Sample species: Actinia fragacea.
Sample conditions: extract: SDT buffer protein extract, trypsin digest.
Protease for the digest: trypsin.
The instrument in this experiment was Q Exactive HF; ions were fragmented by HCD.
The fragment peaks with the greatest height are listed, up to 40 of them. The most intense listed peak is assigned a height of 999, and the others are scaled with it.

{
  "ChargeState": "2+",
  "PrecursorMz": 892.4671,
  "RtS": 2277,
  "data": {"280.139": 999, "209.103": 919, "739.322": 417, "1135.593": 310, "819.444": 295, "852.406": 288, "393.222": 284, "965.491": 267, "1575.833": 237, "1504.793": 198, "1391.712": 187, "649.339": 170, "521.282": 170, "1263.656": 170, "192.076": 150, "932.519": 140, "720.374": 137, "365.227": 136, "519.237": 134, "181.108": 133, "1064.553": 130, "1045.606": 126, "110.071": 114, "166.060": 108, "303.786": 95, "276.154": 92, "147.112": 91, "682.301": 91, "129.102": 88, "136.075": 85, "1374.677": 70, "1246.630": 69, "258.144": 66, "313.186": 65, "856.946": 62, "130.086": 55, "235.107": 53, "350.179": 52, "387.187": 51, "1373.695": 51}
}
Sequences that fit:
#1 AHAIQQAVLLGYNEEK, 99%
Calculated monoisotopic mass: 1782.9264 Da
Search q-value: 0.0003
Fragment ions:
H immonium 110.071
y1-H2O 129.102
y1-NH3 130.086
Y immonium 136.075
y1 147.112
a2 181.108
b2 209.103
y2-H2O 258.144
y2 276.154
b3 280.139
internal AIQ 313.186
a4 365.227
y3-H2O 387.187
b4 393.222
y4 519.237
b5 521.282
b6 649.339
y5 682.301
b7 720.374
y6 739.322
b8 819.444
y7 852.406
y15++ 856.946
b9 932.519
y8 965.491
b10 1045.606
y9 1064.553
y10 1135.593
y11-NH3 1246.630
y11 1263.656
y12-H2O 1373.695
y12-NH3 1374.677
y12 1391.712
y13 1504.793
y14 1575.833